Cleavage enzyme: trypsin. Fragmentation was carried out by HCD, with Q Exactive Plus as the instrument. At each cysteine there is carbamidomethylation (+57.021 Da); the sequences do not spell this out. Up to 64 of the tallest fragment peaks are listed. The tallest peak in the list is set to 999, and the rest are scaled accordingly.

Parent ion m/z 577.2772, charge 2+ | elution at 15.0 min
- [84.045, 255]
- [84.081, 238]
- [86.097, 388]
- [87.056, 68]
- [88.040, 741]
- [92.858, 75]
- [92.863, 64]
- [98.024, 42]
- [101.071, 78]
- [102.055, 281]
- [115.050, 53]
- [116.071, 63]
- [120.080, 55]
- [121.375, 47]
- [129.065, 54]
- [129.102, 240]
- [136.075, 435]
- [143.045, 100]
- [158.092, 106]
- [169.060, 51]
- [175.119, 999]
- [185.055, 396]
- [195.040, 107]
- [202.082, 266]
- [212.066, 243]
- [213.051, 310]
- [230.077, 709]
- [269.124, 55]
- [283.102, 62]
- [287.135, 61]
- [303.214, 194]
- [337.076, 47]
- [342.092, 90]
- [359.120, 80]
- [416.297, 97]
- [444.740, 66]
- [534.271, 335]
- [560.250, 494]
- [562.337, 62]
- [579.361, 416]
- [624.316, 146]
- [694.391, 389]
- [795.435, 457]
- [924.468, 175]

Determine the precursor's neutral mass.
1152.540 Da, where the mass equals 2 times (m/z − 1.00728).

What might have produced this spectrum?
DNETDYIKR, very high, 99%

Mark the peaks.
mz,ion
84.045,immonium E-H2O
84.081,immonium K-NH3
86.097,immonium L/I
87.056,immonium N
88.040,a1
102.055,immonium E
136.075,immonium Y
158.092,y1-NH3
175.119,y1
202.082,a2
212.066,b2-H2O
213.051,b2-NH3
230.077,b2
303.214,y2
342.092,b3-NH3
359.120,b3
416.297,y3
562.337,y4-NH3
579.361,y4
694.391,y5
795.435,y6

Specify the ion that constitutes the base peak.
The m/z 175.119 peak is y1, meaning the last residue (R), charge 1+.

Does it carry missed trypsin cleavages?
Total missed: 1 (after K8).